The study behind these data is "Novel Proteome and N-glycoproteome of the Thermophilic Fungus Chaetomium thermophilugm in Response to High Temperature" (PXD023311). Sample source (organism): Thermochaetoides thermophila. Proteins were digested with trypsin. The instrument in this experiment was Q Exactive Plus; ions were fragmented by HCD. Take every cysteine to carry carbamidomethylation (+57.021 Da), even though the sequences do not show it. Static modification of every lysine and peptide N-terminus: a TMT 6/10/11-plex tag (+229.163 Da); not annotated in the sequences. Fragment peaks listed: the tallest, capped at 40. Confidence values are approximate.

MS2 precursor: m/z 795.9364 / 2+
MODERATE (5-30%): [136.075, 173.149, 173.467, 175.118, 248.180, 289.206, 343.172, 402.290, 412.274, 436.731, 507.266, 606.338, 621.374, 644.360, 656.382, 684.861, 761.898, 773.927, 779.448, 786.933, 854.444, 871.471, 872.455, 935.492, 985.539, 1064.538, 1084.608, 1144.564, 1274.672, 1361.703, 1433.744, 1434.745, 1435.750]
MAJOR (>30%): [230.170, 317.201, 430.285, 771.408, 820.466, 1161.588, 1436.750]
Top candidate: SLPEDTIVFNAR
ID confidence: 0.99
Also possible: none close
Modified residues: only the fixed ones
Calculated monoisotopic mass: 1589.8616 Da
Intensity explained: 74%
Bonds covered: 9 of 11
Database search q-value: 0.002
From protein: Amidohydrolase-related domain-containing protein (CTHT_0019320, G0S318)
Organism: Chaetomium thermophilum
Ion assignments: y1+ +R = 175.118; y4+ +FNA = 507.266; y5+ +V = 606.338; y7+ +TI = 820.466; y8+ +D = 935.492; y9+ +E = 1064.538; y10+ +P = 1161.588; y11+ +L = 1274.672; b1+ +S = 317.201; b2+ +L = 430.285; b4+ +PE = 656.382; b5+ +D = 771.408; b6+ +T = 872.455; b7+ +I = 985.539; b8+ +V = 1084.608; y3-NH3+ = 343.172; y10-NH3+ = 1144.564; b2-H2O+ = 412.274; b6-H2O+ = 854.444; a1+ = 289.206; a2+ = 402.290; precursor-H2O++ = 786.933; cleaved tag = 230.170